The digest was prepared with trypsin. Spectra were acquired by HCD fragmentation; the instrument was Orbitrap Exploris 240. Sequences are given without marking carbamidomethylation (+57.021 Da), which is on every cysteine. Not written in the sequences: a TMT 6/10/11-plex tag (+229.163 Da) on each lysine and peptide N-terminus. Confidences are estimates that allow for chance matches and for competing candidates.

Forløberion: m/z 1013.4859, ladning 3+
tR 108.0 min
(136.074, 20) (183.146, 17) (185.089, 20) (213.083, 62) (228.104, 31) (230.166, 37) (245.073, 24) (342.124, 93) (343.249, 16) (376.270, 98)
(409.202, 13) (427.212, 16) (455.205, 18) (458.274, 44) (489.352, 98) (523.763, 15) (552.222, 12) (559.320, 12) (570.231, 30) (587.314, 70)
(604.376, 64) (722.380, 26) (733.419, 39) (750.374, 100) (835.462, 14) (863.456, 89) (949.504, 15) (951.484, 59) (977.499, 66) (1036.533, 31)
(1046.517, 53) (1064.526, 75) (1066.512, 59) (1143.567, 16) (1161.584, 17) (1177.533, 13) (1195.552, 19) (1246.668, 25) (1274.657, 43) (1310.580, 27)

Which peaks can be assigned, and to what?
| m/z | ion |
|---|---|
| 376.27 | y1 |
| 489.35 | y2 |
| 604.38 | y3 |
| 733.42 | y4 |
| 951.48 | y6 |
| 1066.51 | y7 |
| 1195.55 | y8 |
| 1310.58 | y9 |
| 343.25 | b1 |
| 458.27 | b2 |
| 587.31 | b3 |
| 750.37 | b4 |
| 863.46 | b5 |
| 977.50 | b6 |
| 1064.53 | b7 |
| 1161.58 | b8 |
| 1274.66 | b9 |
| 1177.53 | y8-H2O |
| 1046.52 | b7-H2O |
| 1143.57 | b8-H2O |
| 559.32 | a3 |
| 722.38 | a4 |
| 835.46 | a5 |
| 949.50 | a6 |
| 1036.53 | a7 |
| 1246.67 | a9 |
| 185.09 | internal SP |
| 213.08 | internal PD |
| 245.07 | internal DE |
| 342.12 | internal PDE |
| 455.21 | internal LPDE |
| 570.23 | internal PDEID |
| 136.07 | immonium Y |
| 230.17 | cleaved tag |

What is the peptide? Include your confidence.
LDEYLNSPLPDEIDEN(deam)SMEDIK
Reliability: 0.99

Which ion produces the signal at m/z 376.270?
m/z 376.270 is due to y1, that is, the last residue (K), charge 1+.

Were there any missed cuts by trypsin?
Zero missed sites.

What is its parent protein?
Chloride intracellular channel protein 4 (Clic4, Q9QYB1), residues 151 to 172.